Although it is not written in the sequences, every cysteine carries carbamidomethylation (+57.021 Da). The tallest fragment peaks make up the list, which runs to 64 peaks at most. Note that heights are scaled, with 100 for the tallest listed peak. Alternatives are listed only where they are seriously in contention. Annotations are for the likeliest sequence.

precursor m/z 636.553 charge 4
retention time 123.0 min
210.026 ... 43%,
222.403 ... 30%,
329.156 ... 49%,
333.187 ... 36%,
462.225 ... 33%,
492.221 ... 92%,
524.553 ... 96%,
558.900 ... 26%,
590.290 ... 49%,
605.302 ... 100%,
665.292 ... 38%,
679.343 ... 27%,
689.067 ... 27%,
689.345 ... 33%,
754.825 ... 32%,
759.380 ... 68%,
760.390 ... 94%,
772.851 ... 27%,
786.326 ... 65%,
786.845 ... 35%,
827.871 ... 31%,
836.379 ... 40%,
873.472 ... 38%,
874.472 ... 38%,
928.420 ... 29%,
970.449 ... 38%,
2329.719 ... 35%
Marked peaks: 333.187: y3; 462.225: y4; 590.290: y5; 689.345: y6; 760.390: y7; 873.472: y8; 665.292: y12(2+); 836.379: y15(2+); 329.156: b3; 492.221: b4; 605.302: b5; 759.380: b7; 786.326: b14(2+); 827.871: y15-17(2+); 874.472: y8 iso1
Leading candidate: RGDYIPGLQVDGM(+15.99)DVLAVQEGTR, carrying a calcium ion in place of two protons (+37.947 Da) at an undetermined site, probability 0.90
Measured neutral mass: 2542.183 Da

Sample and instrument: The study's record names Leishmania tarentolae and Trypanosoma cruzi cruzi. Cryo-EM study of mitoribosomes purified from the kinetoplastid parasites Leishmania tarentolae and Trypanosoma cruzi. Proteomics of the purified mitoribosome samples identifies their protein composition. The two species are analysed separately, without a treatment comparison. The proteins underwent trypsin digestion. Instrument = Q Exactive.